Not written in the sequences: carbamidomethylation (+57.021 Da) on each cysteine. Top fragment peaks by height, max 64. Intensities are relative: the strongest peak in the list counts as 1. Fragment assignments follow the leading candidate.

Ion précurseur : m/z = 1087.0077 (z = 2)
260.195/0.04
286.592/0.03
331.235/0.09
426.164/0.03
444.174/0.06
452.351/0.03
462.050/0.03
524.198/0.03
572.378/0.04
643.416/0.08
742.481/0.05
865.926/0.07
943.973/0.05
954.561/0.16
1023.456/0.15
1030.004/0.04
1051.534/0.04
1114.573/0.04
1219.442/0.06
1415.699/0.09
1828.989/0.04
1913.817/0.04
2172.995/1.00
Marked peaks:
mz,ion
260.195,y2
331.235,y3
426.164,b5-H2O
444.174,b5
572.378,y6
643.416,y7
742.481,y8
954.561,y10
1114.573,y11
1219.442,b12
1415.699,y14
1913.817,b20
2172.995,prec
Putative peptide: DGDGVADKDDACPDVAGLAALK
Confidence: fairly confident, 90%
Not ruled out: none close
Mods: only the fixed ones
Elemental formula: C89H145N25O36S
Theoretical neutral mass: 2172.0005 Da
Error: +0.2 ppm
Intensity explained: 78%
Bond coverage: 9 of 21
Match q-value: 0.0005
Observed mass: 2172.001 Da

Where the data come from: The sample is from Flavobacterium johnsoniae. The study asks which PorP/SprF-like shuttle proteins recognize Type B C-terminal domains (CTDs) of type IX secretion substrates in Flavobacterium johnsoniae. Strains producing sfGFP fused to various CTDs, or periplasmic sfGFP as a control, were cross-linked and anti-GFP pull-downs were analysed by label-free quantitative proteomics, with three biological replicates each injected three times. Sample details: strain: CJ1827 (streptomycin-resistant derivative of ATCC 17061); material: cell lysate; medium: Casitone Yeast Extract (CYE); extract: anti-GFP co-immunoprecipitation after DSSO cross-linking. The digest was prepared with trypsin. Measurements were performed with Q Exactive Plus as the instrument. The peak lists were processed by MaxQuant, which moves fragments of known charge to their 1+ m/z.